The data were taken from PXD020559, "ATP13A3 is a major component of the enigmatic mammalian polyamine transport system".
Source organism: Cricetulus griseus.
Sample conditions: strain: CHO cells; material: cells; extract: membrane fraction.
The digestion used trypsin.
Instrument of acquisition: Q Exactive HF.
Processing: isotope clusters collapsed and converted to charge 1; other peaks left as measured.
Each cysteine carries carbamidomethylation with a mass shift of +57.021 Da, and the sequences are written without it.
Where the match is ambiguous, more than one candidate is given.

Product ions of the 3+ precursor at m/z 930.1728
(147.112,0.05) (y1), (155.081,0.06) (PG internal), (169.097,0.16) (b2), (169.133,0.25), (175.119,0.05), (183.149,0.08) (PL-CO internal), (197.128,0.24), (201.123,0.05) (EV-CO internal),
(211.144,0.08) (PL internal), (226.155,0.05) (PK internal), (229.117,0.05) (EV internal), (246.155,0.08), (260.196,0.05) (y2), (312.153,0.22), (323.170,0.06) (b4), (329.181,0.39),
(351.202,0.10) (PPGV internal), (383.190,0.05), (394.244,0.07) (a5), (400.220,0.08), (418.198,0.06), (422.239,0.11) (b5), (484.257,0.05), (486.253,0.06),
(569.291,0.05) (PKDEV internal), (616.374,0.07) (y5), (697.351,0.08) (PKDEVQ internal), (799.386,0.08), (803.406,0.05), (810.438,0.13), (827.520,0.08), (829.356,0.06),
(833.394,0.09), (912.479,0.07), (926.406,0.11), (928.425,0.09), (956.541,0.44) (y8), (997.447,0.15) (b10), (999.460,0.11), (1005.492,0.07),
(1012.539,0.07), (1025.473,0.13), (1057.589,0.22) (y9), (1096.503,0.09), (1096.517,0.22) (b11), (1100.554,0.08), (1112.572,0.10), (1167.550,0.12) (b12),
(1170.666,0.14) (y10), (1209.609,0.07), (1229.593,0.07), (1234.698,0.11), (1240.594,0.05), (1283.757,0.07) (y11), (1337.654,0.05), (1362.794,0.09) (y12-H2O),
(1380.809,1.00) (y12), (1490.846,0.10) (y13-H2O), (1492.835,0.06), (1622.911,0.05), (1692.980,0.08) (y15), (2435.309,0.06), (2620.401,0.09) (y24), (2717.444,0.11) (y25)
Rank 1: APPGVSETEEVALQPLLTPKDEVQLK (0.99)
Modified residues: none | Share of listed intensity explained: 54% | Cleavages seen: 15 of 25 | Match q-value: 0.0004 | Source protein: Palmitoyltransferase (Zdhhc5, G3HRH7) | Location: 642-667 | Measured neutral mass: 2787.497 Da | Stretches of unproven order: P3-G4, S6-E10, L13-Q14, P19-D21, E22-Q24